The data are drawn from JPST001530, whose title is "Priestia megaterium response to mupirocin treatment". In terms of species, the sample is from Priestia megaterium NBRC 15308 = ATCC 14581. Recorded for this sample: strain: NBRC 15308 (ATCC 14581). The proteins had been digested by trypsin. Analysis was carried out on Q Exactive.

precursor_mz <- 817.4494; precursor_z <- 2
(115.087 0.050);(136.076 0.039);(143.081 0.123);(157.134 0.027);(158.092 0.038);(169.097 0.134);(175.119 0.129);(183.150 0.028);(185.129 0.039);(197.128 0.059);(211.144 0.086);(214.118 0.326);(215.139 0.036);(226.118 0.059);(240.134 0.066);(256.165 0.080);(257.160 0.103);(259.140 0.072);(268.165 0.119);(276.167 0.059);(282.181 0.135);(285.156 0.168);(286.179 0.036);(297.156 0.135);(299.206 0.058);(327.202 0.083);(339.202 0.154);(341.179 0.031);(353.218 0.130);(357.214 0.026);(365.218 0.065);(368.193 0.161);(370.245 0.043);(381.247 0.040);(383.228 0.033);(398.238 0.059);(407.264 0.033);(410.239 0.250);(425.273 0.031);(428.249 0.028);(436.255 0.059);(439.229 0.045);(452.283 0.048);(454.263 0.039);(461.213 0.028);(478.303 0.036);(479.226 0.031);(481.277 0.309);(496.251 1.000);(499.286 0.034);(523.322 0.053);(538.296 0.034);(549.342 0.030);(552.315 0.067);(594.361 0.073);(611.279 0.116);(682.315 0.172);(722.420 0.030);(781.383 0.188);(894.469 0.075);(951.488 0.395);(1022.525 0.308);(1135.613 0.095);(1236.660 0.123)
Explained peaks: a2 at 115.087, imm Y at 136.076, b2 at 143.081, AL-CO internal at 157.134, y1-NH3 at 158.092, y1 at 175.119, AL internal at 185.129, LT-H2O internal at 197.128, b3 at 214.118, LT internal at 215.139, AAL internal at 256.165, a4 at 257.160, y2-NH3 at 259.140, y2 at 276.167, b4 at 285.156, AAAL internal at 327.202, AALT internal at 357.214, a5 at 370.245, b5 at 398.238, y3 at 439.229, y4-NH3 at 479.226, b6-H2O at 481.277, y4 at 496.251, b6 at 499.286, b7-H2O at 594.361, y5 at 611.279, y6 at 682.315, b9-H2O at 722.420, y7 at 781.383, y8 at 894.469, y9 at 951.488, y10 at 1022.525, y11 at 1135.613, y12 at 1236.660
Leading candidate: AAAALTLAGLVADGYTR
Chance of being right: 0.99
Modifications: none; Chemical formula: C72H120N20O23; Precursor error: +0.4 ppm; Matched intensity: 67%; Protein: UDP-N-acetylglucosamine 1-carboxyvinyltransferase (murA, A0A0B6AJU0); Position in protein: 373-389; Organism: Priestia megaterium; Precursor neutral mass: 1632.884 Da